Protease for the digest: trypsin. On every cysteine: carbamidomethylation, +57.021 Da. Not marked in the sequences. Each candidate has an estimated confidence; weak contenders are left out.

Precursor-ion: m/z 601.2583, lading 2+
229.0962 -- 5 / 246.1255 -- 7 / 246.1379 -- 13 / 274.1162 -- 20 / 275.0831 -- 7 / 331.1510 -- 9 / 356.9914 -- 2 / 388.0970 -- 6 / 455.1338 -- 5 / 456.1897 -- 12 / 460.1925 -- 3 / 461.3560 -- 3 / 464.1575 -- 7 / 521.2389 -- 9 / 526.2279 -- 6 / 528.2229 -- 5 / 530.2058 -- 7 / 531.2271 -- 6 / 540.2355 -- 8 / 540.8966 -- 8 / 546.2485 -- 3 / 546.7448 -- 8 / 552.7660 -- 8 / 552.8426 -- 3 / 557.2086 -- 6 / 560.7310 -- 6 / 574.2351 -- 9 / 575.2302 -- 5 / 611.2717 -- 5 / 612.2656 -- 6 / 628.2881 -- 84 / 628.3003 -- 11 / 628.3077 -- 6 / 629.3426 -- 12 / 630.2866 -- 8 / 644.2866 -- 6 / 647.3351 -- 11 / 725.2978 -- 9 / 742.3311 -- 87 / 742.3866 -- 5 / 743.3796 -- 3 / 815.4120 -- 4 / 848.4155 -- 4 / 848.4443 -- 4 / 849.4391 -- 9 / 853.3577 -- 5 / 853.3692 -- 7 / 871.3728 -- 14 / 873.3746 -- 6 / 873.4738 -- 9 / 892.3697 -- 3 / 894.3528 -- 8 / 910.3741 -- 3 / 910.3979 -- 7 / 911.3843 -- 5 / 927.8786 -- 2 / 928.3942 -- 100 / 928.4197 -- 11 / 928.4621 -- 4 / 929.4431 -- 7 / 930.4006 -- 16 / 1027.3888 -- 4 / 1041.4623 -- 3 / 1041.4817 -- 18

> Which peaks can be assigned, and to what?
y3 +Y(ph)IR 531.2271; y4 +P 628.2881; y5 +N 742.3311; y6 +E 871.3728; y7 +G 928.3942; y8 +L 1041.4817; y8++ 521.2389; b4 460.1925; b5 +N 574.2351; b8 +PY(ph)I 1027.3888; y5-NH3 725.2978; y6-H2O 853.3577; y7-H2O 910.3741; y7-NH3++ 456.1897; b5-NH3 557.2086; a2 246.1255; int NPY(ph) 455.1338

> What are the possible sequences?
CLGENPY(ph)IR (99%)

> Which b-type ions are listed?
b4, b5 and b8.

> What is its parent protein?
Pre-mRNA-splicing factor RBM22 (RBM22, Q9NW64), residues 27 to 35.

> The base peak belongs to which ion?
m/z 928.3942 is identified as y7, representing the last 7 residues (GENPYIR), charge 1+.

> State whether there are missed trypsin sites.
Missed sites: 0.